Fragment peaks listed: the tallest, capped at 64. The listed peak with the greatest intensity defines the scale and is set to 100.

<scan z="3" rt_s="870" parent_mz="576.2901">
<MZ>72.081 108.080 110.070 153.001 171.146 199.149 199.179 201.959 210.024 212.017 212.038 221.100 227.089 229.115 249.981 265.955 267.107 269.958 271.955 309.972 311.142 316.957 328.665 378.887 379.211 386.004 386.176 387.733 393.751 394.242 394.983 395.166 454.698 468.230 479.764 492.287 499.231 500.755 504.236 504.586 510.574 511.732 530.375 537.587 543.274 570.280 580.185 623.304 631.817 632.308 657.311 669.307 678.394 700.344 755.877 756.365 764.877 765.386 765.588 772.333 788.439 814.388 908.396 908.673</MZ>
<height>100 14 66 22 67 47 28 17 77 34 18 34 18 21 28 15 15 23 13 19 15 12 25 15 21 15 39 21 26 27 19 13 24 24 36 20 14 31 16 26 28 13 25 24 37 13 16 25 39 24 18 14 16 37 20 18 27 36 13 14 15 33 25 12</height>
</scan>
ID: VVEHQIIHDHETNR
Conf.: secure
Error: -3.6 ppm
Intensity explained: 39%
Bond coverage: 7 of 13
Measured neutral mass: 1725.848 Da
Residues whose order the peaks leave open: Q5-I7, H10-R14
What each peak is: 72.081 = immonium V, 110.070 = immonium H, 171.146 = a2, 328.665 = y5^2, 379.211 = internal-HQI, 386.176 = y6^2, 395.166 = internal-EHQ, 454.698 = y7^2, 543.274 = y13^3, 570.280 = precursor-18^3, 623.304 = y10-17^2, 631.817 = y10^2, 700.344 = y11^2, 756.365 = y12-17^2, 764.877 = y12^2, 765.386 = y12^2+i, 814.388 = y13^2, 908.396 = y7

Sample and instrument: Sampled organism(s): Morus alba. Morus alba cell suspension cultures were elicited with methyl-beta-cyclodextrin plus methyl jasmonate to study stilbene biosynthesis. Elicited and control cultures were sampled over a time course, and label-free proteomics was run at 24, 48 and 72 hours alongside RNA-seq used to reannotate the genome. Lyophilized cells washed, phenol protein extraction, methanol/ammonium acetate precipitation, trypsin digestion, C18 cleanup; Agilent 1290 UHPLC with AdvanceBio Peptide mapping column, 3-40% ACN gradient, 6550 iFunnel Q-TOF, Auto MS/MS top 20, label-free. Experimental condition: material: suspension culture cells; extract: total protein, phenol extraction, tryptic digest. Proteins were subjected to digestion with trypsin. The fragmentation method was CID, and the measurements were made on 6550 iFunnel Q-TOF LC/MS.